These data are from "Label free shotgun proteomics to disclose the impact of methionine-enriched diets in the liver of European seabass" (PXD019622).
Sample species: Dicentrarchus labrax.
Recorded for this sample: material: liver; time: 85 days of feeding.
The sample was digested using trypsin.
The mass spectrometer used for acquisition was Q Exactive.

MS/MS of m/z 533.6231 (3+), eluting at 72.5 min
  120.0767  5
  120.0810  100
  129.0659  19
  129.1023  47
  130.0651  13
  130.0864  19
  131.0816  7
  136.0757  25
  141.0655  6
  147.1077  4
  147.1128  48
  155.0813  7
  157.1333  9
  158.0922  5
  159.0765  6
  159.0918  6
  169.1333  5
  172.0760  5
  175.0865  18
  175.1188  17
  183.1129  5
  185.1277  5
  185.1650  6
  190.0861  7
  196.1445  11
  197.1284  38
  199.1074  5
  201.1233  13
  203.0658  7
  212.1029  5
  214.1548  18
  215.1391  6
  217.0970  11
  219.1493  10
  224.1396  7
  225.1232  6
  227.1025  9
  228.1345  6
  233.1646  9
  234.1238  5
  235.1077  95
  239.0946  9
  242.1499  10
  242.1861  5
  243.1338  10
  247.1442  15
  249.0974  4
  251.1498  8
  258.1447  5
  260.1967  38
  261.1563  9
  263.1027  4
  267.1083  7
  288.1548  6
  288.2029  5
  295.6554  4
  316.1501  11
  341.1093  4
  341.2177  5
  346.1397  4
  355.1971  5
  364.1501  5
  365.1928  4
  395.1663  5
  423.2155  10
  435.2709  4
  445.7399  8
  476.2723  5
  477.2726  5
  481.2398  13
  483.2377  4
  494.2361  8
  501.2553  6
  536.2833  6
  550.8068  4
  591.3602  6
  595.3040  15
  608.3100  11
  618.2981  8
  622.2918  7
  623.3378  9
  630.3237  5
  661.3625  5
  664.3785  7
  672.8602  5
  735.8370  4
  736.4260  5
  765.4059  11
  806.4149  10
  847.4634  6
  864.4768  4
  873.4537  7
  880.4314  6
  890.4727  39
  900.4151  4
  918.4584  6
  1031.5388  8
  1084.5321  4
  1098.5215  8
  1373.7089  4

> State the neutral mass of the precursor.
1597.847 Da; that is (m/z − 1.00728) times 3.

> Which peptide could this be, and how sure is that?
QIGAEHVQIFTDIK
Reliability: secure, 99%
Runners-up: none in contention

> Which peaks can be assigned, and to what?
- 147.1128: y1
- 260.1967: y2
- 476.2723: y4
- 623.3378: y5
- 736.4260: y6
- 864.4768: y7
- 550.8068: y9 2+
- 242.1499: b2
- 129.1023: y1-H2O
- 130.0864: y1-NH3
- 242.1861: y2-H2O
- 847.4634: y7-NH3
- 224.1396: b2-H2O
- 225.1232: b2-NH3
- 481.2398: b5-H2O
- 618.2981: b6-H2O
- 423.2155: b8-H2O 2+
- 214.1548: a2
- 341.2177: int(VQI)
- 346.1397: int(FTD-H2O)
- 364.1501: int(FTD)
- 365.1928: int(HVQ)
- 395.1663: int(GAEH)
- 494.2361: int(EHVQ)
- 120.0810: immonium F

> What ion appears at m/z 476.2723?
For m/z 476.2723, the assignment is y4: the last 4 residues (TDIK), charge 1+.